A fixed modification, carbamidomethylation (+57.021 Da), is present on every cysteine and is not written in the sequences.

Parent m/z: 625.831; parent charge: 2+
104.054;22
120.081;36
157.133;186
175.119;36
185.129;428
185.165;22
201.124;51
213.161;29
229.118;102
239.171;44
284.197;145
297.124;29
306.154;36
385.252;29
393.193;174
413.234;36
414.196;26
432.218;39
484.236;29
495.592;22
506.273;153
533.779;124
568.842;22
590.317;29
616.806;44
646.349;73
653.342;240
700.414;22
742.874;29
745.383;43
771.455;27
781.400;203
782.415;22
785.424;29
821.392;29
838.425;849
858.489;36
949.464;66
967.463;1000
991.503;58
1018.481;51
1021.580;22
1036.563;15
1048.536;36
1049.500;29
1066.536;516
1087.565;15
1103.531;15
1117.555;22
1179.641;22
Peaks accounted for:
y8: 967.463
y7: 838.425
y9: 1066.536
b2: 185.129
y5: 653.342
y6: 781.400
a2: 157.133
y3: 393.193
y4: 506.273
b3: 284.197
y9++: 533.779
int. VE: 229.118
y8-H2O: 949.464
int. LS: 201.124
b7: 745.383
imm F: 120.081
y1: 175.119
y2: 306.154
b4: 413.234
y9-H2O: 1048.536
int. LV: 213.161
y8++: 484.236
y10++: 590.317
y7-NH3: 821.392
y9-NH3: 1049.500
int. VEGQ: 414.196
imm M: 104.054
int. LV-CO: 185.165
y10: 1179.641
Best match: ALVEGQFLSMR [very strong, 99%]
PTMs: none | Calculated monoisotopic mass: 1249.6489 Da | Bond coverage: 10 of 10 | Species: Actinidia chinensis | Stretches of unproven order: none

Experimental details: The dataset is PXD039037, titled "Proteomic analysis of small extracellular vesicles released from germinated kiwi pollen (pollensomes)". Species of origin: Actinidia chinensis. Experimental condition: material: extracellular vesicles from pollen; treatment: germinated pollen; medium: germination medium (10% sucrose, boric acid, calcium nitrate). The peptides result from digestion with trypsin. Source instrument: TripleTOF 6600.